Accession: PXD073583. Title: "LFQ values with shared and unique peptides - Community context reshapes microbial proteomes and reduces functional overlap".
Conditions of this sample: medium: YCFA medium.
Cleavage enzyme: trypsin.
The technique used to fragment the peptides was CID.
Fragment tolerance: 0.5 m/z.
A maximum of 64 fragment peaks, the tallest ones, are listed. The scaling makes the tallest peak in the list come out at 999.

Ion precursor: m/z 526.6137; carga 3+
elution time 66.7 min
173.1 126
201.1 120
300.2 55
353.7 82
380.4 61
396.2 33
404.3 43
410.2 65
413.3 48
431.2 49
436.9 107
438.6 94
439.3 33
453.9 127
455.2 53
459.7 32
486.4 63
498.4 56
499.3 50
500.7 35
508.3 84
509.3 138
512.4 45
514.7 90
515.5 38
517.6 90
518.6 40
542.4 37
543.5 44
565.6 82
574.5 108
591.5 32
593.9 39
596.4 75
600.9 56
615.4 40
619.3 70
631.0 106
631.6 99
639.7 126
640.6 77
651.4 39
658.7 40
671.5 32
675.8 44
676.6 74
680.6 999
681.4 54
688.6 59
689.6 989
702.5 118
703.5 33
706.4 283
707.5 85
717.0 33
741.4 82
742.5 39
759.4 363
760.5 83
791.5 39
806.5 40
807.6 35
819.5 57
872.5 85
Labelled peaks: 486.4: y4 | 615.4: y5 | 702.5: y6 | 759.4: y7 | 380.4: y7++ | 872.5: y8 | 436.9: y8++ | 574.5: y10++ | 639.7: y11++ | 689.6: y12++ | 201.1: b2 | 300.2: b3 | 431.2: b4 | 706.4: b6 | 819.5: b7 | 438.6: b8++ | 741.4: y7-H2O | 631.0: y11-H2O++ | 680.6: y12-H2O++ | 413.3: b4-H2O | 173.1: a2 | 703.5: y6 M+1 | 707.5: b6 M+1 | 742.5: y7-H2O M+1 | 760.5: y7 M+1
Sequences that fit:
  SIVMFQIGSEPLEK (prob. 0.99)
Modified residues: none; Chemical formula: C71H116N16O22S; Mass error: +1.4 ppm; Bond coverage: 8 of 13; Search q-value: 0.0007; From protein: M18 family aminopeptidase (SAMN02745229_02352, A0A1M5ZKM1); Protein positions: 78-91; Protein's organism: Butyrivibrio fibrisolvens; Observed mass: 1576.819 Da; Residues whose order the peaks leave open: S1-I2, F5-Q6, P11-K14